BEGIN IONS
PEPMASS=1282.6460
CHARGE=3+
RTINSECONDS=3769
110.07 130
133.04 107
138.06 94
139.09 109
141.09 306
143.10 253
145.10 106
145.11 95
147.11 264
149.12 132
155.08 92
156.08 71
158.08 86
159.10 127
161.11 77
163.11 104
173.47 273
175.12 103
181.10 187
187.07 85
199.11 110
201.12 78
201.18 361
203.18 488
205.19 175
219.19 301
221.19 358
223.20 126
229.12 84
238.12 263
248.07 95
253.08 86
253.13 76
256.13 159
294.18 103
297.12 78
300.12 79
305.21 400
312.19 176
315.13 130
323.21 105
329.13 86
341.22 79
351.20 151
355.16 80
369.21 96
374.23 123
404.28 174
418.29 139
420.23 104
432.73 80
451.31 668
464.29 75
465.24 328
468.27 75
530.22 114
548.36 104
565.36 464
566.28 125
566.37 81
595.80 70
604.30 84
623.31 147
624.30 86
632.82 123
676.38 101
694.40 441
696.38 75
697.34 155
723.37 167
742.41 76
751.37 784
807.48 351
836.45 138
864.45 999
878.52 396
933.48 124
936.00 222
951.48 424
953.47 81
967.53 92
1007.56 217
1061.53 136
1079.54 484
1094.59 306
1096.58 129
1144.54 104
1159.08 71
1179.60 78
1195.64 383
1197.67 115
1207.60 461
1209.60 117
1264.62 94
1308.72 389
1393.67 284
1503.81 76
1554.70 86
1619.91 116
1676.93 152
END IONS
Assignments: 451.31 -> y1 +K[iTRAQ8plex] | 565.36 -> y2 +N | 694.40 -> y3 +E | 807.48 -> y4 +L | 878.52 -> y5 +A | 1007.56 -> y6 +E | 1094.59 -> y7 +S | 1195.64 -> y8 +T | 1308.72 -> y9 +L | 1619.91 -> y12 +PTI | 1676.93 -> y13 +G | 465.24 -> b1 +[iTRAQ8plex]-C[Carbamidomethyl] | 566.28 -> b2 +T | 623.31 -> b3 +G | 751.37 -> b4 +Q | 864.45 -> b5 +I | 951.48 -> b6 +S | 1079.54 -> b7 +Q | 1207.60 -> b8 +Q | 1264.62 -> b9 +G | 1393.67 -> b10 +E | 933.48 -> b6-H2O | 1061.53 -> b7-H2O | 723.37 -> a4 | 836.45 -> a5 | 1179.60 -> a8 | 155.08 -> int. GP | 181.10 -> int. PT-H2O | 187.07 -> int. GE | 199.11 -> int. PT | 201.12 -> int. IS | 229.12 -> int. VE | 248.07 -> int. C[Carbamidomethyl]S | 294.18 -> int. PTI-H2O | 297.12 -> int. QGE-H2O | 312.19 -> int. PTI | 315.13 -> int. QGE | 369.21 -> int. LGPT | 133.04 -> C(cam) immonium
Plausible peptides: {"[iTRAQ8plex]-C[Carbamidomethyl]TGQISQQGEC[Carbamidomethyl]SVETSLGPTILTSEALENK[iTRAQ8plex]": 0.99}
Theoretical neutral mass: 3844.9284 Da
Share of listed intensity explained: 54%
Measured neutral mass: 3844.916 Da
Stretches of unproven order: C11-L17, P19-I21

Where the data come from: In terms of species, the sample is from Sus scrofa domesticus. Digestion protease: trypsin. Acquired on Orbitrap Fusion with HCD.